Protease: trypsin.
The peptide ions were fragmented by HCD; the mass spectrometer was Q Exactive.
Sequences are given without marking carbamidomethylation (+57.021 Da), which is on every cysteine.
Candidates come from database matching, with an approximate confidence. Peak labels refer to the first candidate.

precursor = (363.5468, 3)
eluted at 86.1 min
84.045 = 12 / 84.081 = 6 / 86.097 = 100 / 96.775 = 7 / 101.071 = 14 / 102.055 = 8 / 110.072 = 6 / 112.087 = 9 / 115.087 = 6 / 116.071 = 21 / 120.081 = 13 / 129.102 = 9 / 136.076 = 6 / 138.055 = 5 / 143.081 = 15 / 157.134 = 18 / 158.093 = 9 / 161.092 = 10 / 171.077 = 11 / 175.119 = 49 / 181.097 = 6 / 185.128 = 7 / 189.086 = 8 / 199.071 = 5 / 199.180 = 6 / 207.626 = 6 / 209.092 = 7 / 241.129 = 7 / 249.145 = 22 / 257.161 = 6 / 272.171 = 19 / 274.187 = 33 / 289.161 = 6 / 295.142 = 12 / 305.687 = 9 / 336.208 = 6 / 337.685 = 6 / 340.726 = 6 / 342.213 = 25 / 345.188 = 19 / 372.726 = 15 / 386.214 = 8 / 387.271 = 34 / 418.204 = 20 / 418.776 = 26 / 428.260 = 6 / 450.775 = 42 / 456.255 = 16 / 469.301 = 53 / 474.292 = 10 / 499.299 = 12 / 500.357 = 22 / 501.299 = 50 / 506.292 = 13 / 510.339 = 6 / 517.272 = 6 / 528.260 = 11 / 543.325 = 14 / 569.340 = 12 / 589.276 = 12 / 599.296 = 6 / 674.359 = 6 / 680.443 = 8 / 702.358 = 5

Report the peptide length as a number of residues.
A total of 9 residues.

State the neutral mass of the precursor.
1087.619 Da; that is (m/z − 1.00728) times 3.

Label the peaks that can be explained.
  175.119 y1
  274.187 y2
  387.271 y3
  500.357 y4
  372.726 y6^2
  450.775 y7^2
  501.299 y8^2
  189.086 b2
  345.188 b3
  589.276 b5
  295.142 b5^2
  702.358 b6
  158.093 y1-NH3
  257.161 y2-NH3
  680.443 y6-CH4SO
  340.726 y6-CH4SO^2
  418.776 y7-CH4SO^2
  469.301 y8-CH4SO^2
  171.077 b2-H2O
  161.092 a2
  342.213 prec-CH4SO^3
  86.097 imm(L/I)
  112.087 imm(R-NH3)

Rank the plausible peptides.
STRPM(ox)LLVR
P(correct): 90%
Competing matches: STRP(ox)MLLVR (prob. 5%)
Positional isomers that this scan does not fully resolve.

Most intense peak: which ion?
The peak at m/z 86.097 is assigned to imm(L/I), which represents the immonium ion of leucine or isoleucine.

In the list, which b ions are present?
b2, b3, b5 and b6.

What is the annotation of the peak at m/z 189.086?
Assignment for m/z 189.086: b2, i.e. the first 2 residues (ST), charge 1+.